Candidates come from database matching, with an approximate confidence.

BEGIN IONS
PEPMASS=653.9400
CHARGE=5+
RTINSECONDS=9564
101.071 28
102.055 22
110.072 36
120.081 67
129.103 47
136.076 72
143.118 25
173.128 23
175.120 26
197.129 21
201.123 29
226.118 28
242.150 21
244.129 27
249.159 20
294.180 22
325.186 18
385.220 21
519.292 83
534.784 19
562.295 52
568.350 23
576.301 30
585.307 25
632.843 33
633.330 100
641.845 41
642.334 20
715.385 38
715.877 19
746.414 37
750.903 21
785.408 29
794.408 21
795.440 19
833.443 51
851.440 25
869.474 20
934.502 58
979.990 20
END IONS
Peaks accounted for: imm(E) 102.06, imm(H) 110.07, imm(F) 120.08, internal-SL-CO 173.13, y1 175.12, internal-SL 201.12, internal-DK 244.13, b3 385.22, b9++ 534.78, y5 562.30, b10-H2O++ 576.30, b10++ 585.31, b11-H2O++ 632.84, y6 633.33, b11++ 641.85, b12++ 715.39, y7 746.41, b13++ 750.90, b14-H2O++ 785.41, b14++ 794.41, y8 833.44, b15++ 851.44, y9 934.50, b18-H2O++ 979.99
Candidates: {"RLDKFAAEHTIFASNTSSLQ[+0.9840]ITSIANATTR": "medium", "RLDKFAAEHTIFASNTSSLQITSIANATTR with an M+1 precursor": "very low", "RLDKFAAEHTIFASN[+0.9840]TSSLQITSIANATTR": "very low"}
Source protein: Hydroxyacyl-coenzyme A dehydrogenase, mitochondrial (HADH, Q16836)
Location: 133-162
Protein's organism: Homo sapiens
Precursor neutral mass: 3264.664 Da

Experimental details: Sample source (organism): Homo sapiens. Sample details: material: peripheral blood mononuclear cells; treatment: inflammatory stimulation; extract: cytoplasmic protein fraction; method: Q Exactive, shotgun LC-MS/MS. Protein digestion was performed with trypsin. Precursor fragmentation: HCD.